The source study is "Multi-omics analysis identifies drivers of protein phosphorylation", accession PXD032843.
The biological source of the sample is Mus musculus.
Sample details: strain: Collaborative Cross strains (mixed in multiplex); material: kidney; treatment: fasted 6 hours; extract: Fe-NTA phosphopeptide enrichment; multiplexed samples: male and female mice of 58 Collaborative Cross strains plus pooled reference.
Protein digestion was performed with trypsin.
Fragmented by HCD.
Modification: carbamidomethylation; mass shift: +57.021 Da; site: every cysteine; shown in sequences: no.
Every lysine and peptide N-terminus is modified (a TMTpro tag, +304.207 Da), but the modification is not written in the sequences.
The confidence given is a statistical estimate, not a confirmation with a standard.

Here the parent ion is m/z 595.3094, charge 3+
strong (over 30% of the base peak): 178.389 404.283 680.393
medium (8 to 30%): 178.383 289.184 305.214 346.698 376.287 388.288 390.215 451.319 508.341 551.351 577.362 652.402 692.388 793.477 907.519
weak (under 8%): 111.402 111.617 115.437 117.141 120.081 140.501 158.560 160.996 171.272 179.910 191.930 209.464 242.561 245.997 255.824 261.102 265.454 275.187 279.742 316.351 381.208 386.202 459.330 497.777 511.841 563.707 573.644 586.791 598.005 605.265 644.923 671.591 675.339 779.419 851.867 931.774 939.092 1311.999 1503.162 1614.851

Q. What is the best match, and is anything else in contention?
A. VFELNSDS[Phospho]GK
Reliability: secure, 99%

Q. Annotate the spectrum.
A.
680.39	b3
404.28	b1
793.48	b4
451.32	y1
508.34	y2
551.35	b2
692.39	y4-H3PO4
305.21	cleaved tag
907.52	b5
577.36	y3-H3PO4
652.40	a3
346.70	y4-H3PO4(2+)
390.22	y5-H3PO4(2+)
376.29	a1
289.18	y3-H3PO4(2+)
675.34	y3
120.08	immonium F
779.42	y5-H3PO4

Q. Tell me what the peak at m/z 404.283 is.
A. m/z 404.283 is identified as b1, representing the first residue (V), charge 1+.

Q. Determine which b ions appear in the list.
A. b1, b2, b3, b4 and b5.